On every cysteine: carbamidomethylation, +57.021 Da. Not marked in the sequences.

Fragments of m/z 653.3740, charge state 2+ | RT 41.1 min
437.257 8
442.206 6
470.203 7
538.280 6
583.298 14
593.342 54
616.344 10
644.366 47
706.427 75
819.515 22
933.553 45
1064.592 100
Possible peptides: {"QLMNILGVVYR": "very high"}
Monoisotopic mass: 1304.7275 Da
Precursor error: +4.6 ppm
Explained intensity: 94%
Backbone bonds with an ion: 6 of 10
Precursor neutral mass: 1304.733 Da
Peak annotations: 1064.592: y9, 706.427: y6, 593.342: y5, 644.366: precursor-H2O(2+), 933.553: y8, 819.515: y7, 583.298: b5-NH3, 437.257: y3, 470.203: b4-NH3

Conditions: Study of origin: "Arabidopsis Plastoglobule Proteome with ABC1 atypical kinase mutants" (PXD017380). The sample analysed here came from Arabidopsis thaliana. Enzymatic digestion was performed using trypsin. MS/MS acquired on Q Exactive.